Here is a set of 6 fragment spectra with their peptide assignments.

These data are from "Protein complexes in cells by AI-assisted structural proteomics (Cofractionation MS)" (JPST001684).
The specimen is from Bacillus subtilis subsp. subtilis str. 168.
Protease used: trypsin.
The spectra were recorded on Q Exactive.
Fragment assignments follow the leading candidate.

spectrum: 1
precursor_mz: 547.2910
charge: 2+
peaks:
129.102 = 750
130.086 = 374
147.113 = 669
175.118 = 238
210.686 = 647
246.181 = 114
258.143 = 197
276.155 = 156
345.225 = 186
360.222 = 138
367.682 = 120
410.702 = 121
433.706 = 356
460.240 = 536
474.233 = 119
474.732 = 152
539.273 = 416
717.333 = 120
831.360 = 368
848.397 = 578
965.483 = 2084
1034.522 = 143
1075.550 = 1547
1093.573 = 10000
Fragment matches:
y1	147.11
y2	246.18
y3	360.22
b5++	367.68
b6	848.40
b7++	474.23
y1-H2O	129.10
y1-NH3	130.09
y7-H2O++	460.24
b5-NH3	717.33
b6-NH3	831.36
p	1093.57
ID: RRYEENVK
Match probability: 90%
Elemental formula: C46H76N16O15
Theoretical neutral mass: 1092.5676 Da
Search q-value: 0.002
Species: Bacillus subtilis

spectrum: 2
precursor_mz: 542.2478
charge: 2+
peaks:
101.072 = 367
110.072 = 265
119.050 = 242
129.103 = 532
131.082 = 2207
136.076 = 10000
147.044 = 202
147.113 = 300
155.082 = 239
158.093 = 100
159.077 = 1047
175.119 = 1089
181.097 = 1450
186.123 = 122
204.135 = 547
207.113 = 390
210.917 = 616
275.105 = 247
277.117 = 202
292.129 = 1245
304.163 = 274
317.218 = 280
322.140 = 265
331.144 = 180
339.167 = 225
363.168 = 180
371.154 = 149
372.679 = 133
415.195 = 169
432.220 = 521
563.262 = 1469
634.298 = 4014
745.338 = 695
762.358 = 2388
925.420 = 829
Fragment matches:
y1	175.12
y2	304.16
y3	432.22
y4	563.26
y5	634.30
y6	762.36
y7	925.42
b2	159.08
b3	322.14
y1-NH3	158.09
y3-NH3	415.20
y6-H2O++	372.68
a2	131.08
int. YQ	292.13
int. QAM	331.14
int. AYQ	363.17
imm Q	101.07
imm Y	136.08
ID: SAYQAMQER
Match probability: 99%
Elemental formula: C44H70N14O16S
Theoretical neutral mass: 1082.4815 Da
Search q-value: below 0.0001
Species: Bacillus subtilis

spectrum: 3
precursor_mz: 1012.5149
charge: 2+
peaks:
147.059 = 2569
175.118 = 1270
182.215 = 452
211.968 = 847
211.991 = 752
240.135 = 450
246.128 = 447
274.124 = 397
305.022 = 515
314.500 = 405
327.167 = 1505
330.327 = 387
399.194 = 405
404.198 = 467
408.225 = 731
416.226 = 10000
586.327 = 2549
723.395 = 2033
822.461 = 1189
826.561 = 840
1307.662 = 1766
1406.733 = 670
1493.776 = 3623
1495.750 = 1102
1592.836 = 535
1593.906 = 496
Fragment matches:
y1	175.12
y4	416.23
y6	586.33
y7	723.40
y8	822.46
y12	1307.66
y13	1406.73
y14	1493.78
y15	1592.84
b14	1495.75
y4-NH3	399.19
b3-H2O	240.14
int. C[+71.0371]V-CO	246.13
int. C[+71.0371]V	274.12
ID: GSIC[+71.0371]VSVNEELVHGIPGSR
Match probability: 90%
Species: Bacillus subtilis

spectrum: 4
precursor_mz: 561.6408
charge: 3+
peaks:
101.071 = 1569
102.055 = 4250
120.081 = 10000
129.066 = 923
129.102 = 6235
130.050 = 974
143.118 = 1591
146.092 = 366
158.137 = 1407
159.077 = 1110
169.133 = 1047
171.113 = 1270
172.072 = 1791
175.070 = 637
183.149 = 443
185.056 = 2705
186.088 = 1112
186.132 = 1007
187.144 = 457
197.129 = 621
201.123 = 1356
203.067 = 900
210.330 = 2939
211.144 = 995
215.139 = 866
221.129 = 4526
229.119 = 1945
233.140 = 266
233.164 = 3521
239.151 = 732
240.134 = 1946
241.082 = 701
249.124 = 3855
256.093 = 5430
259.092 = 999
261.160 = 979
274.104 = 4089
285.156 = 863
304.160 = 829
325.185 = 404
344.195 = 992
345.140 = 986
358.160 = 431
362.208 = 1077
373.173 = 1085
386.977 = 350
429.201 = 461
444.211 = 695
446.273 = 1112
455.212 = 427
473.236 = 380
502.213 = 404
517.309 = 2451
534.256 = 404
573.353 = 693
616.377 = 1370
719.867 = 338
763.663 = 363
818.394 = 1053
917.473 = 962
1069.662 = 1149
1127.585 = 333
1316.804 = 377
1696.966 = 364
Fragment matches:
y2	304.16
y4	534.26
y7	818.39
y8	917.47
y10	1127.59
b2	172.07
b3	285.16
imm E	102.06
ID: NGISALPLVGNLTEER
Match probability: 90%
Elemental formula: C72H123N21O25
Theoretical neutral mass: 1681.8999 Da
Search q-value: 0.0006
Species: Bacillus subtilis

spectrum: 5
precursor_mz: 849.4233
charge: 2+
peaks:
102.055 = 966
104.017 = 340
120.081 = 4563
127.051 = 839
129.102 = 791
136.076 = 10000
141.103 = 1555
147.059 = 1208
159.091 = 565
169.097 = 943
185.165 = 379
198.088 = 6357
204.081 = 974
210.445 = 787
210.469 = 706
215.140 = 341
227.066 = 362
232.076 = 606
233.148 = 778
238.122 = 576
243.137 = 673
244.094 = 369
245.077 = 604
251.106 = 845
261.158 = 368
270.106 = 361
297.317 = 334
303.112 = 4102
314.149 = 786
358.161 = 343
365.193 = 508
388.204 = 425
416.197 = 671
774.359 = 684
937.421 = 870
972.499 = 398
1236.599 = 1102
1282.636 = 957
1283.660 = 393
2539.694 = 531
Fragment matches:
y2	233.15
y9	972.50
y11	1282.64
b2	232.08
b3	303.11
b4	416.20
y2-H2O	215.14
a2	204.08
int. GGHI	365.19
imm F	120.08
imm Y	136.08
ID: GC[+71.0371]ALYFFDGGHILTL
Match probability: 90%
Species: Bacillus subtilis

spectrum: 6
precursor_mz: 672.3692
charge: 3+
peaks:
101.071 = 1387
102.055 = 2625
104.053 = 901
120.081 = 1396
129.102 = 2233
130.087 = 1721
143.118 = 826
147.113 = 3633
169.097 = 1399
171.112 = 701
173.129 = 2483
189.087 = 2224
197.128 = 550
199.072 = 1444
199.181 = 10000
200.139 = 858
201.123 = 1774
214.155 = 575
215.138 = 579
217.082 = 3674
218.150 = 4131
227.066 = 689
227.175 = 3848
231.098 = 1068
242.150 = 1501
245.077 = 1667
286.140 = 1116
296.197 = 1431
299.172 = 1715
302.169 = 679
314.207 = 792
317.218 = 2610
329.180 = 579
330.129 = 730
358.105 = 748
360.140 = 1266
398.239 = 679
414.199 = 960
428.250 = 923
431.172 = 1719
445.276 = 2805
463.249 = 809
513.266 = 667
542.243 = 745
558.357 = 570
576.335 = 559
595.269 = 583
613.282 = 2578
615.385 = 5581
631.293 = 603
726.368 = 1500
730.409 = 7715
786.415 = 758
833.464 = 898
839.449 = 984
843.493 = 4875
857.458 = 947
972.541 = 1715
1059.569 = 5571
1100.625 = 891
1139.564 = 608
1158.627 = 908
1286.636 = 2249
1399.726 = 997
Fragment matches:
y1	147.11
y2	218.15
y3	317.22
y4	445.28
y5	558.36
y6	615.39
y7	730.41
y8	843.49
y9	972.54
y10	1059.57
y11	1158.63
b2	227.18
b3	314.21
b8	857.46
y1-H2O	129.10
y1-NH3	130.09
y2-H2O	200.14
y2-NH3	201.12
y4-NH3	428.25
b3-H2O	296.20
b8-H2O	839.45
a2	199.18
int. AV-CO	143.12
int. AV	171.11
int. SE-CO	189.09
int. IT-H2O	197.13
int. SE-H2O	199.07
int. IQ-CO	214.16
int. IT	215.14
int. SE	217.08
int. TE	231.10
int. IQ	242.15
int. LDG	286.14
int. GIQ	299.17
int. SIT	302.17
int. EEA	330.13
int. TEE	360.14
int. GIQV	398.24
int. DGIQ	414.20
imm Q	101.07
imm E	102.06
ID: LISITEEAVSELDGIQVAK
Match probability: 99%
Elemental formula: C88H151N21O32
Theoretical neutral mass: 2014.0834 Da
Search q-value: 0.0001
Species: Bacillus subtilis